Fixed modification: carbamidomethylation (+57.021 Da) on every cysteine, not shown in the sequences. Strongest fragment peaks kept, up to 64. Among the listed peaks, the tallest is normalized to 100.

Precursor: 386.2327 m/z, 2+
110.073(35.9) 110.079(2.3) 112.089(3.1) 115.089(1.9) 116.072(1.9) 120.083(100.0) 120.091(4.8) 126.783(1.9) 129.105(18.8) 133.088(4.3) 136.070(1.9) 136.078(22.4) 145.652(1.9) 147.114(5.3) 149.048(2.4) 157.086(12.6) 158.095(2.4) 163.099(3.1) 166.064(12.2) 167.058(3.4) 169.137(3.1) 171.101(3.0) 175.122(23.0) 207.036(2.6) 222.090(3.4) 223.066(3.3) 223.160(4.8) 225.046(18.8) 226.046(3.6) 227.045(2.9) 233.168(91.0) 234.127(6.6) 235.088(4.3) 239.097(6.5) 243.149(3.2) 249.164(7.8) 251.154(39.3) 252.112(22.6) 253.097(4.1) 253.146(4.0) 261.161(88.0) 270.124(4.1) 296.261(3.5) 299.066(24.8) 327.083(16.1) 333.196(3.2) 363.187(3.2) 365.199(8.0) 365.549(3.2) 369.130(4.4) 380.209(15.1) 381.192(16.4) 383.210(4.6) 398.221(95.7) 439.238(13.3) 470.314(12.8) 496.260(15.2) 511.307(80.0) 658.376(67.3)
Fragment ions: 147.11 (y1+ +K) | 398.22 (y3+ +HN) | 658.38 (y5+ +FI) | 261.16 (b2+ +LF) | 511.31 (b4+ +IH) | 129.11 (y1-H2O+) | 380.21 (y3-H2O+) | 381.19 (y3-NH3+) | 243.15 (b2-H2O+) | 233.17 (a2+) | 223.16 (internal IH-CO) | 251.15 (internal IH) | 252.11 (internal HN) | 365.20 (internal IHN) | 110.07 (imm. H) | 120.08 (imm. F)
Interpretation: LFIHNK
ID confidence: 0.90
Calculated mass: 770.4439 Da
From protein: Procollagen-lysine,2-oxoglutarate 5-dioxygenase 2 (PLOD2, O00469)
Protein positions: 330-335
Taxon: Homo sapiens
Order not shown by the fragments: none

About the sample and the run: Sample: Homo sapiens. For digestion, trypsin was used. The fragmentation method was HCD.